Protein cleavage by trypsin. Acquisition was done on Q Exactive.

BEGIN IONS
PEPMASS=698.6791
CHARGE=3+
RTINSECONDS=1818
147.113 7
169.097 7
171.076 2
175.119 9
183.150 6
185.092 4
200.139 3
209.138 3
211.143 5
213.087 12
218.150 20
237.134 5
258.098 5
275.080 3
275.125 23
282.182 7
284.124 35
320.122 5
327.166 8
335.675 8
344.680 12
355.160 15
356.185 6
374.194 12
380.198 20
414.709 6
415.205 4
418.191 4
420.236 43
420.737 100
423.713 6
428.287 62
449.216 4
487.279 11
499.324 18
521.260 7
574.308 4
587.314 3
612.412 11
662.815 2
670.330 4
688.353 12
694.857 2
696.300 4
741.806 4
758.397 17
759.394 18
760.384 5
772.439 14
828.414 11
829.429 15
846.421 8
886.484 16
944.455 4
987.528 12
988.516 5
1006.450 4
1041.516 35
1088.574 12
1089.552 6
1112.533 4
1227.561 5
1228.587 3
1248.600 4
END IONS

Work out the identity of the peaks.
y1 +K 147.11, y2 +A 218.15, y4 +PI 428.29, y5 +A 499.32, y6 +L 612.41, y7 +C(cam) 772.44, y8 +N 886.48, y9 +T 987.53, y10 +T 1088.57, y11 +C(cam) 1248.60, b2 +HH 275.13, b3 +V 374.19, b4 +I 487.28, b5 +S 574.31, b6 +N 688.35, b6(2+) 344.68, b7 +A 759.39, b7(2+) 380.20, b8 +S 846.42, b8(2+) 423.71, b9 +C(cam) 1006.45, b13(2+) 741.81, y2-18 200.14, b3-18 356.19, b6-18(2+) 335.68, b8-18 828.41, b8-18(2+) 414.71, b8-17(2+) 415.21, int PI-28 183.15, int HV-28 209.14, int PI 211.14, int HV 237.13, int NC(cam) 275.08, int LAP 282.18

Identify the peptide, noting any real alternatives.
HHVISNASC(cam)TTNC(cam)LAPIAK
Match probability: 99%
Other possibilities: none in contention
Probable co-eluting peptide: APDAPDAPMVQQR/2 at m/z 698.34, with b2 169.10, y1 175.12, b3 284.12, b4 355.16, y6 758.40, y7 829.43, y9 1041.52